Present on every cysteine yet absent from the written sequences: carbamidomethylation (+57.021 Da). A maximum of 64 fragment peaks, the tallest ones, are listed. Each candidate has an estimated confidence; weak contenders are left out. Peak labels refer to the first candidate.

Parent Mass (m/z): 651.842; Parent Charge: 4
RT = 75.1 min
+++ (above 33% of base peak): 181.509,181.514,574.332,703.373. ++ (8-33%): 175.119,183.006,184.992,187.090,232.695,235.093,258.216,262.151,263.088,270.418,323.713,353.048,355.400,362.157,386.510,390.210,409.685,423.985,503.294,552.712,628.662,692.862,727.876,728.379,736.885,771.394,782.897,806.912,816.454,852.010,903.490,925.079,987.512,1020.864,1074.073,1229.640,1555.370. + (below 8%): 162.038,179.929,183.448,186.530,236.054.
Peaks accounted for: [(175.119, "y(1)"), (235.093, "a(2)"), (262.151, "y(2)"), (263.088, "b(2)"), (362.157, "b(3)"), (390.210, "y(3)"), (503.294, "y(4)"), (574.332, "y(5)"), (703.373, "y(6)"), (727.876, "b(14)-H2O++"), (728.379, "b(14)-H2O++ isotope"), (736.885, "b(14)++"), (771.394, "b(15)-H2O++"), (806.912, "b(16)-H2O++"), (816.454, "y(7)"), (903.490, "y(8)"), (1229.640, "b(11)")]
Candidate: MMVLEGALRDIATASAASLEALQSR
Assignment confidence: confident
Calculated monoisotopic mass: 2603.3411 Da; Intensity explained: 46%; Cleavages seen: 12 of 24; Protein: Uncharacterized protein (CHLRE_18g749797v5, A0A2K3CNK3); Location: 517-541; Species: Chlamydomonas reinhardtii; Neutral mass: 2603.339 Da; Residues whose order the peaks leave open: L4-I11, A12-A14, S15-A17

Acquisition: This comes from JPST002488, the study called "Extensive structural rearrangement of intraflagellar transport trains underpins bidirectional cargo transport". Origin (species): Chlamydomonas reinhardtii. Sample details: strain: CC-4422 (dhc1b-3, mt+); genotype: dhc1b-3 temperature-sensitive dynein-2 heavy chain mutant; material: cilia; treatment: 34 °C for 10 hours, in situ DSSO cross-linking; medium: Tris-acetate-phosphate (TAP); extract: DSSO cross-linked peptides, size exclusion chromatography fraction; fraction: SEC A4. Protease for the digest: trypsin. Note that the instrument was Orbitrap Eclipse.